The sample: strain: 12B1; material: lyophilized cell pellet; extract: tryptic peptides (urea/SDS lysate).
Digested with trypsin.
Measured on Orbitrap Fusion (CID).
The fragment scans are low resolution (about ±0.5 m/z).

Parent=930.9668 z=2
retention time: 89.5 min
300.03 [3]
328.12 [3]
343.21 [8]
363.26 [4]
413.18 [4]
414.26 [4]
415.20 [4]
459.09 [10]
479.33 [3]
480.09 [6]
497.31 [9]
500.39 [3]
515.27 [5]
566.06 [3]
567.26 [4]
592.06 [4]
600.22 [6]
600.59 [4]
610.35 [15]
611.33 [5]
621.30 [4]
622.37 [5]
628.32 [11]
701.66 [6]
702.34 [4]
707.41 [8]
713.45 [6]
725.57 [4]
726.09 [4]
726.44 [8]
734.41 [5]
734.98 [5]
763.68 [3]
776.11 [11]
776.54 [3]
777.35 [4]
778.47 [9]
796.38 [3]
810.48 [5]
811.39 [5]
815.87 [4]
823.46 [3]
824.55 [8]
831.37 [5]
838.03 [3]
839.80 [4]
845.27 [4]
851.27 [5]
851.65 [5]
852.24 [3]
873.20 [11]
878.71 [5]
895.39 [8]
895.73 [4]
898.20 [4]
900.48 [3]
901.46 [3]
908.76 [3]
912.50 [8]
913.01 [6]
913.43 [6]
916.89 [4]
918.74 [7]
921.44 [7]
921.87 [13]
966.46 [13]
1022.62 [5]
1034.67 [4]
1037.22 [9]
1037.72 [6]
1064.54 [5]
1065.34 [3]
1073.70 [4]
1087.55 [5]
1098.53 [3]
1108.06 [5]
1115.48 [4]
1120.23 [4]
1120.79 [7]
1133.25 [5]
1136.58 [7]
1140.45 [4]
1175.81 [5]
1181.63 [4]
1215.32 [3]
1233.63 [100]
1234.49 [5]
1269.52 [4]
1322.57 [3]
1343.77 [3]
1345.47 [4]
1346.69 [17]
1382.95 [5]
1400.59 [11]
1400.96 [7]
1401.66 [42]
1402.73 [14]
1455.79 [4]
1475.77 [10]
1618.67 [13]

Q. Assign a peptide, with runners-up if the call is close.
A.
  SQGLELPVASTADSVMQK: confident

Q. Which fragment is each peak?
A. 497.31 b5-H2O | 515.27 b5 | 610.35 b6-H2O | 628.32 b6 | 778.47 y7 | 796.38 a8 | 823.46 y16 2+ | 824.55 b8 | 921.87 prec-H2O 2+ | 966.46 y9 | 1233.63 y12 | 1234.49 y12 isotope | 1346.69 y13 | 1455.79 b15 | 1475.77 y14

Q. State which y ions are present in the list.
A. y7, y9, y12, y13, y14 and y16.